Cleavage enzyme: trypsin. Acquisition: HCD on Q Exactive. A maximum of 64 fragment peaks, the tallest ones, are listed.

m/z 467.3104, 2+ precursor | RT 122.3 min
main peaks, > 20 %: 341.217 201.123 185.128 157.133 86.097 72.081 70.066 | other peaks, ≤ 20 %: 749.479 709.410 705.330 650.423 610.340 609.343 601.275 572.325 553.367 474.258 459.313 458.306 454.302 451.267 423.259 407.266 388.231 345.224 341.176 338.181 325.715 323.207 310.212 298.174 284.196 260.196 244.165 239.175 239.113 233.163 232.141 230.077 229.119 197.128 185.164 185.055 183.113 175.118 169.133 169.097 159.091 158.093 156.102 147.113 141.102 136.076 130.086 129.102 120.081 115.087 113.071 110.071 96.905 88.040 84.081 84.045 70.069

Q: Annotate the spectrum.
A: 86.097 is imm. L/I; 157.133 is a2; 185.128 is b2; 341.217 is y3; 70.066 is imm. P; 72.081 is imm. V; 169.133 is internal VP-28; 650.423 is y6; 147.113 is y1; 325.715 is y6(2+); 129.102 is y1-18; 84.081 is imm. K-17; 197.128 is internal VP; 130.086 is y1-17; 454.302 is y4; 244.165 is y2; 310.212 is internal LVP; 458.306 is precursor-18(2+); 407.266 is internal PVLP; 284.196 is b3; 323.207 is y3-18; 553.367 is y5

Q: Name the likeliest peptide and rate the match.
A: ALVPVLPPK (almost certain, 99%)